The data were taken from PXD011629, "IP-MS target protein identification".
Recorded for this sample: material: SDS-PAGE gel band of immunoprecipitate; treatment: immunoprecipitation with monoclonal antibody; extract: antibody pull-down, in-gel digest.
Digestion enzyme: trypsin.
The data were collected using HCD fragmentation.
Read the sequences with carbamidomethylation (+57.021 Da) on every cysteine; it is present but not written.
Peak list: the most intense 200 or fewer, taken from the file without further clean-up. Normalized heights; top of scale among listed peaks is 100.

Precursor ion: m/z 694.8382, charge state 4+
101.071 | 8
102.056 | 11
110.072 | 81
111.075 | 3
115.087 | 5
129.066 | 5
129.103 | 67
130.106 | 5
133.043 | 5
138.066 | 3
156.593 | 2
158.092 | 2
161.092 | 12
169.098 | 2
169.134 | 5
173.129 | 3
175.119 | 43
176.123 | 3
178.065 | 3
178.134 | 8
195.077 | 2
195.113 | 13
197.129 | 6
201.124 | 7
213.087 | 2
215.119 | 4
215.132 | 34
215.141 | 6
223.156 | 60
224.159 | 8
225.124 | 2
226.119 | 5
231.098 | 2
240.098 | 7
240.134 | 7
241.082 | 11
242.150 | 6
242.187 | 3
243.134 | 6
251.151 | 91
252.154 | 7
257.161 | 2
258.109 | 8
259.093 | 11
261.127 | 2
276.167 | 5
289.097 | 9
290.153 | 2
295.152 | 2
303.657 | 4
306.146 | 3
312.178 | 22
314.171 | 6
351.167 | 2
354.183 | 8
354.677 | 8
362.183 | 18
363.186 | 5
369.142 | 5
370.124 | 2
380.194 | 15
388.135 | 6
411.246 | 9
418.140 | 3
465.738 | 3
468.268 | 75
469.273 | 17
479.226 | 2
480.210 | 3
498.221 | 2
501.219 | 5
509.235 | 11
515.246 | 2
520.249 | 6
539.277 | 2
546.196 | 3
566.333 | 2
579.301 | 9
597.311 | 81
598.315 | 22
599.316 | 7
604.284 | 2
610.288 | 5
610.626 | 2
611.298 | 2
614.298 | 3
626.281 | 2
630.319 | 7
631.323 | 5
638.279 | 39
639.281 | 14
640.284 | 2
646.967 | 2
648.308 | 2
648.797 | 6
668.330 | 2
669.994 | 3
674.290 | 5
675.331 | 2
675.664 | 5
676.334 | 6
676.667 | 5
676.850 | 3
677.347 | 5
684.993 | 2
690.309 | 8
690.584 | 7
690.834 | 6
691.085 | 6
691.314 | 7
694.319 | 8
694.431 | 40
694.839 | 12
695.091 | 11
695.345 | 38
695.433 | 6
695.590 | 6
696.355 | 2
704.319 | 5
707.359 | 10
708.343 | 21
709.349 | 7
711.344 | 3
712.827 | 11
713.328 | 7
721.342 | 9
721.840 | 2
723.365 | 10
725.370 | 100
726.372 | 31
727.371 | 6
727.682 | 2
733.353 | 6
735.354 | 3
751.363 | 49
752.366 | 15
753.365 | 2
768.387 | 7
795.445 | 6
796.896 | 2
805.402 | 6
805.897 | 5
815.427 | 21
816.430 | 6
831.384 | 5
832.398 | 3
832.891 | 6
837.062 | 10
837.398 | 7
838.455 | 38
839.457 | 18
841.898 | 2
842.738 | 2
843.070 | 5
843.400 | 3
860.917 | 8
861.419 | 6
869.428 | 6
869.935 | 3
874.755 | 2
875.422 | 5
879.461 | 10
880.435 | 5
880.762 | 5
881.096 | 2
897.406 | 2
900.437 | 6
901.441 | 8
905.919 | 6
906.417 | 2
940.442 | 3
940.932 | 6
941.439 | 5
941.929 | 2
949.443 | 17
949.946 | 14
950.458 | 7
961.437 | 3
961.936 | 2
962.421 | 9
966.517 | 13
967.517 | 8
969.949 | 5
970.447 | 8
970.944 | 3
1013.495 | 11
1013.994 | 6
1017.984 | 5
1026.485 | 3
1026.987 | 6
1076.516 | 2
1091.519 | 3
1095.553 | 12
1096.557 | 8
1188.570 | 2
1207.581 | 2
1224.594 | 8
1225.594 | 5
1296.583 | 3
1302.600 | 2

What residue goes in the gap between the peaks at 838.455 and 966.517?
Here the gap is 128.062, a match for glutamine (Q) with its residue mass of 128.059.

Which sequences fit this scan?
1. HLEEELKCQEQKEEQLQEGVHR, 0.99

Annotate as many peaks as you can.
101.071 is Imm-Q, 102.056 is Imm-E, 110.072 is Imm-H, 111.075 is Imm-H+i, 133.043 is Imm-C(cam), 156.593 is y2²⁺, 158.092 is y1-NH3, 175.119 is y1, 176.123 is y1+i, 215.141 is internal LE-CO, 223.156 is a2, 224.159 is a2+i, 225.124 is internal LE-H2O, 231.098 is internal EE-CO, 240.098 is internal QE-H2O, 241.082 is internal EE-H2O, 242.150 is internal QL, 242.187 is internal LK, 243.134 is internal LE, 251.151 is b2, 252.154 is b2+i, 257.161 is internal QK, 258.109 is internal QE, 259.093 is internal EE, 289.097 is internal CQ, 290.153 is y5-H2O²⁺, 295.152 is y2-NH3, 312.178 is y2, 354.183 is y6-H2O²⁺, 354.677 is y6-NH3²⁺, 362.183 is b3-H2O, 363.186 is b3-H2O+i, 370.124 is internal EEE-H2O, 380.194 is b3, 388.135 is internal EEE, 411.246 is y3, 418.140 is internal CQE, 468.268 is y4, 469.273 is y4+i, 501.219 is internal LEEE, 509.235 is b4, 515.246 is internal EQKE, 520.249 is b8²⁺, 539.277 is y9-H2O²⁺, 546.196 is internal CQEQ, 579.301 is y5-H2O, 597.311 is y5, 598.315 is y5+i, 599.316 is y5+2i, 604.284 is b14³⁺, 610.288 is a5, 638.279 is b5, 639.281 is b5+i, 640.284 is b5+2i, 646.967 is b15³⁺, 648.797 is b10²⁺, 668.330 is y11-NH3²⁺, 676.850 is y11²⁺, 690.584 is precursor-NH3⁴⁺, 690.834 is precursor-NH3⁴⁺+i, 691.085 is precursor-NH3⁴⁺+2i, 694.839 is precursor⁴⁺, 695.091 is precursor⁴⁺+i, 704.319 is b11-NH3²⁺, 707.359 is y6-H2O, 708.343 is y6-NH3, 709.349 is y6-NH3+i, 712.827 is b11²⁺, 713.328 is b11²⁺+i, 723.365 is a6, 725.370 is y6, 726.372 is y6+i, 727.371 is y6+2i, 733.353 is b6-H2O, 751.363 is b6, 752.366 is b6+i, 753.365 is b6+2i, 805.402 is y13²⁺, 805.897 is y13²⁺+i, 832.398 is b13-H2O²⁺, 832.891 is b13-NH3²⁺, 838.455 is y7, 839.457 is y7+i, 842.738 is y20³⁺, 843.070 is y20³⁺+i, 843.400 is y20³⁺+2i, 860.917 is y14-NH3²⁺, 861.419 is y14-NH3²⁺+i, 869.428 is y14²⁺, 869.935 is y14²⁺+i, 879.461 is b7, 880.435 is y21³⁺, 880.762 is y21³⁺+i, 881.096 is y21³⁺+2i, 897.406 is b14-NH3²⁺, 905.919 is b14²⁺, 906.417 is b14²⁺+i, 940.442 is y15-H2O²⁺, 940.932 is y15-NH3²⁺, 941.439 is y15-NH3²⁺+i, 949.443 is y15²⁺, 949.946 is y15²⁺+i, 961.437 is b15-NH3²⁺, 961.936 is b15-NH3²⁺+i, 966.517 is y8, 967.517 is y8+i, 969.949 is b15²⁺, 970.447 is b15²⁺+i, 970.944 is b15²⁺+2i, 1013.495 is y16²⁺, 1013.994 is y16²⁺+i, 1017.984 is b16-NH3²⁺, 1026.485 is b16²⁺, 1026.987 is b16²⁺+i, 1095.553 is y9, 1096.557 is y9+i, 1207.581 is y10-NH3, 1224.594 is y10, 1225.594 is y10+i, 1296.583 is b10

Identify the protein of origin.
High affinity immunoglobulin gamma Fc receptor I (FCGR1A, P12314, Homo sapiens), residues 346 to 367 (other genes whose proteins hold it: 1).